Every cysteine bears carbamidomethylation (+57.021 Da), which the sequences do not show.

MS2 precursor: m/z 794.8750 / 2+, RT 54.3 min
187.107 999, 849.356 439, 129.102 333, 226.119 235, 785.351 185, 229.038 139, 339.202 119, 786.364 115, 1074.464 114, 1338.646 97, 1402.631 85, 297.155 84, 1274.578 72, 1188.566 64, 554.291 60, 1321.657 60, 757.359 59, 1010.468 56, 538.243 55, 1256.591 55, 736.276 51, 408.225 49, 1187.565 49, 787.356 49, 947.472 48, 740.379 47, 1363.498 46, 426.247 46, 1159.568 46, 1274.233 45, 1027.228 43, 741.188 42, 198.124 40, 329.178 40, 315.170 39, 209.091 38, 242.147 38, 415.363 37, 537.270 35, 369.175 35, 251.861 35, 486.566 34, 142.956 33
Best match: KM[+15.9949]ADCGGLPQISQPA (0.90)
Chemical formula: C65H109N19O23S2
Theoretical neutral mass: 1587.7385 Da
Mass error: -1.9 ppm
Cleavages seen: 6 of 14
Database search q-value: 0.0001
From protein: Protein NDRG1 (NDRG1, Q92597)
Neutral mass: 1587.735 Da
Fragment matches: y2 187.107 | y3 315.170 | y7 740.379 | b7 736.276 | b8 849.356 | b10 1074.464 | b11 1187.565 | b12 1274.578 | b13 1402.631 | y3-H2O 297.155 | b10-CH4SO 1010.468 | b12-H2O 1256.591 | b13-CH4SO 1338.646 | parent-NH3^2+ 786.364 | int PQ-CO 198.124 | int PQ 226.119 | int QI 242.147 | int QIS 329.178 | int LPQ 339.202 | int PQISQ 554.291 | b11 iso1 1188.566

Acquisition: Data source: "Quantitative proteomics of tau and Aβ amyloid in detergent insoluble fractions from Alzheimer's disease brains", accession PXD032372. Sample origin: Homo sapiens. Recorded for this sample: material: frontal cortex; clinical group: Alzheimer's disease. Proteolysis was carried out with Lys-N. Fragment spectra were generated by HCD and measured on Orbitrap Eclipse.